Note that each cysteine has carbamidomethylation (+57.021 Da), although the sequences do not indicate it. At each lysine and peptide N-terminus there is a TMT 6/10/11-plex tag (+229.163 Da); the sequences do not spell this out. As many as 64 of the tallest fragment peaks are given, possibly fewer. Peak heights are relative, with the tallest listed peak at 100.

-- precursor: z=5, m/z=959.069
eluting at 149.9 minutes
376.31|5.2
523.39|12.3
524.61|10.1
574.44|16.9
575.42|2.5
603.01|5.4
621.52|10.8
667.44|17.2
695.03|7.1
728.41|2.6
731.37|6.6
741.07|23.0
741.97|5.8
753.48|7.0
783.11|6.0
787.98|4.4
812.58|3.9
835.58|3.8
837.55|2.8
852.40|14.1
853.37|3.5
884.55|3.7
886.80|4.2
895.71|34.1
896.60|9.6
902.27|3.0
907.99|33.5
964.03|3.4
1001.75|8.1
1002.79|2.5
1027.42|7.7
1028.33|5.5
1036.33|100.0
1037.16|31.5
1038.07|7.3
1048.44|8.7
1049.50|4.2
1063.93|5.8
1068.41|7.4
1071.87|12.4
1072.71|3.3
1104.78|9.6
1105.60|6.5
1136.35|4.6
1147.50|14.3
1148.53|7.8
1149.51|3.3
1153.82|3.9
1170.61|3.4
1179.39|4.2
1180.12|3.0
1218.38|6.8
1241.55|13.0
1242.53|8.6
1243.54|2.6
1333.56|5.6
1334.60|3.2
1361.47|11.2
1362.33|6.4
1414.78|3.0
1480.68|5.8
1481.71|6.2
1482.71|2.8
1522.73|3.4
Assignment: EMDSCPVVGEFPCQNDINLSQAPALPQPEVIQNMTEFK, 90%
Mods: only the fixed ones
Theoretical neutral mass: 4790.3106 Da
Intensity explained: 55%
Bond coverage: 15 of 37
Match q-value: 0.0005
Taxon: Homo sapiens
Precursor neutral mass: 4790.309 Da
Ion assignments: 376.31 [y(1)], 523.39 [y(2)], 574.44 [b(8)^2], 667.44 [b(10)^2], 741.07 [b(11)^2], 753.48 [y(4)], 783.11 [y(11)^2], 852.40 [b(5)], 853.37 [b(5)+i], 884.55 [y(5)], 895.71 [y(13)^2], 1036.33 [y(16)^2], 1048.44 [b(7)], 1049.50 [b(7)+i], 1071.87 [y(17)^2], 1104.78 [b(17)^2], 1147.50 [b(8)], 1148.53 [b(8)+i], 1179.39 [y(19)^2], 1333.56 [b(10)], 1334.60 [b(10)+i], 1361.47 [b(22)^2], 1480.68 [b(11)], 1481.71 [b(11)+i]

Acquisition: This sample is of Homo sapiens origin. Recorded for this sample: fraction: 2. Proteins were digested with trypsin. These are CID spectra acquired on Orbitrap Fusion Lumos. Fragment m/z values are accurate only to about 0.5.